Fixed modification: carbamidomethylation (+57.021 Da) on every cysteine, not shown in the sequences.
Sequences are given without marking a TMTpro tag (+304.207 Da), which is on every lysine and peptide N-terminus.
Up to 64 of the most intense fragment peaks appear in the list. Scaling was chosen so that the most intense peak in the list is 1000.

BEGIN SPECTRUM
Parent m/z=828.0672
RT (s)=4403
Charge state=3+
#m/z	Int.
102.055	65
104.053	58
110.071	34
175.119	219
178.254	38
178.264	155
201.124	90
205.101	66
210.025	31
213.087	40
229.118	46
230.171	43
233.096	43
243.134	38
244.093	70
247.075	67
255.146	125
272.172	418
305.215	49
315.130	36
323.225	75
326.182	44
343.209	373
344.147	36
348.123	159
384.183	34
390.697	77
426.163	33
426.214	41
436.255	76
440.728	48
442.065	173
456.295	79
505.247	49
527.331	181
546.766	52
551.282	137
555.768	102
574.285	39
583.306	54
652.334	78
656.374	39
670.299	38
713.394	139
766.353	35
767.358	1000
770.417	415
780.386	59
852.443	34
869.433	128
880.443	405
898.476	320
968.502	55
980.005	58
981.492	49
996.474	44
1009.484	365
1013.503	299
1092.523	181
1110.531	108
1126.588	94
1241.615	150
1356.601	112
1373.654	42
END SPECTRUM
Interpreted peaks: {"102.055": "immonium E", "104.053": "immonium M", "175.119": "y1", "201.124": "int. DL-CO", "205.101": "int. TM-CO", "229.118": "int. DL", "233.096": "int. TM", "243.134": "int. LE", "244.093": "int. DQ", "247.075": "int. MD", "255.146": "y2-NH3", "272.172": "y2", "305.215": "tag ion", "315.130": "int. GGEA", "326.182": "y3-NH3", "343.209": "y3", "344.147": "int. DLD", "348.123": "int. TMD", "436.255": "b1", "456.295": "y4", "527.331": "y5", "551.282": "b2", "652.334": "b3", "656.374": "y6", "713.394": "y7", "767.358": "b4", "770.417": "y8", "852.443": "a5", "880.443": "b5", "898.476": "y9", "981.492": "a6", "996.474": "y10-NH3", "1009.484": "b6", "1013.503": "y10", "1092.523": "b7-H2O", "1110.531": "b7", "1126.588": "y11", "1241.615": "y12", "1356.601": "b9"}
Best candidate: MDTDLETMDLDQGGEALAPR
Estimated confidence: very high, 99%
Modified residues: only the fixed ones | Chemical formula: C96[13C]7H169N25[15N]2O39S2 | Error: +4.4 ppm | Share of listed intensity explained: 80% | Cleavages seen: 19 of 19 | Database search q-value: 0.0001 | Source protein: U5 small nuclear ribonucleoprotein 200 kDa helicase (Snrnp200, Q6P4T2) | Position in protein: 387-406 | Measured neutral mass: 2481.180 Da | Residues the ladder does not order: none

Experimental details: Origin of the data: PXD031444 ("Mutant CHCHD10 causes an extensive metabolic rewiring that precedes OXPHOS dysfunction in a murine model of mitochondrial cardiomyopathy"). Sampled organism(s): Mus musculus. Sample conditions: material: heart. The proteins underwent trypsin digestion. Mass spectrometer: Orbitrap Fusion Lumos. Fragmentation method: HCD.